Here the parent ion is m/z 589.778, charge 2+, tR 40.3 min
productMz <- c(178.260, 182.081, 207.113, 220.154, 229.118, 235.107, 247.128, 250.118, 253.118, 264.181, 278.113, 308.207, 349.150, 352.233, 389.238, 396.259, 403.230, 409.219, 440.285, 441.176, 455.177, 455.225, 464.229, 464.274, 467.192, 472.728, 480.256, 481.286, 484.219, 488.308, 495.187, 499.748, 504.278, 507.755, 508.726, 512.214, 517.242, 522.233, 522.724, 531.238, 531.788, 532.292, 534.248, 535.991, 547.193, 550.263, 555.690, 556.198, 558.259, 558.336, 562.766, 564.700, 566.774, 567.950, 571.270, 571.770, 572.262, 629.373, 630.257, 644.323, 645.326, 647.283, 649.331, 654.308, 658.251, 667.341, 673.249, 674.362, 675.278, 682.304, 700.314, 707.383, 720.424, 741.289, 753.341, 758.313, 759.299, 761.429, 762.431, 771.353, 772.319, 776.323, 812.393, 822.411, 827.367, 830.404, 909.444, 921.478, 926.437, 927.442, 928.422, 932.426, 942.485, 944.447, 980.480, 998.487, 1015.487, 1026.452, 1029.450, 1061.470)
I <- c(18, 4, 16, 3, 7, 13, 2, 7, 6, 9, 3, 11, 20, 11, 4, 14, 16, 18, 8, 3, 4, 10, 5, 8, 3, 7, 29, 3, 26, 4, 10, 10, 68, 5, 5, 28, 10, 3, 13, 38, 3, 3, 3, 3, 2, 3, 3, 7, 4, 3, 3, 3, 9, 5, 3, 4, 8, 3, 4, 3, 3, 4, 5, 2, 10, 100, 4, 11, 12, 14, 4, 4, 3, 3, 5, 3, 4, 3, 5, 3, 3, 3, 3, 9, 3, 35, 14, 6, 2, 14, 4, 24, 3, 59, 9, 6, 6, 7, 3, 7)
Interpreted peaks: 247.128 y2 +EV, 403.230 y3 +R, 504.278 y4 +T, 667.341 y5 +Y, 830.404 y6 +Y, 944.447 y7 +N, 472.728 y7²⁺, 1015.487 y8 +A, 235.107 b2 +YA, 349.150 b3 +N, 512.214 b4 +Y, 675.278 b5 +Y, 776.323 b6 +T, 932.426 b7 +R, 1061.470 b8 +E, 531.238 b8²⁺, 229.118 y2-H2O, 649.331 y5-H2O, 812.393 y6-H2O, 926.437 y7-H2O, 495.187 b4-NH3, 658.251 b5-NH3, 758.313 b6-H2O, 759.299 b6-NH3, 522.233 b8-H2O²⁺, 522.724 b8-NH3²⁺, 207.113 a2, 484.219 a4, 647.283 a5, 250.118 internal-NY-CO, 278.113 internal-NY, 441.176 internal-NYY, 550.263 internal-YTRE
Assignment: YANYYTREV - 0.99
Elemental formula: C54H75N13O17 | Share of listed intensity explained: 57% | Backbone bonds with an ion: 8 of 8 | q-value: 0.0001 | Protein match: Splicing factor 3B subunit 1 (SF3B1, O75533) | Position in protein: 761-769 | Residues whose order the peaks leave open: none
Probably mixed in: EEVDQVARAY (2+, m/z 590.29): 182.081 y1, 253.118 y2, 409.219 y3, 480.256 y4, 700.314 b6, 707.383 y6, 771.353 b7, 822.411 y7, 921.478 y8, 998.487 b9

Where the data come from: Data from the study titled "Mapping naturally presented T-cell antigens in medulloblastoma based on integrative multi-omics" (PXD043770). Species sampled: Homo sapiens. Experimental condition: material: brain tumor tissue; clinical group: medulloblastoma; extract: HLA class I immunoprecipitation (W6/32). There was no protease digestion in this experiment. The instrument was Orbitrap Fusion Lumos, and the fragmentation method was CID.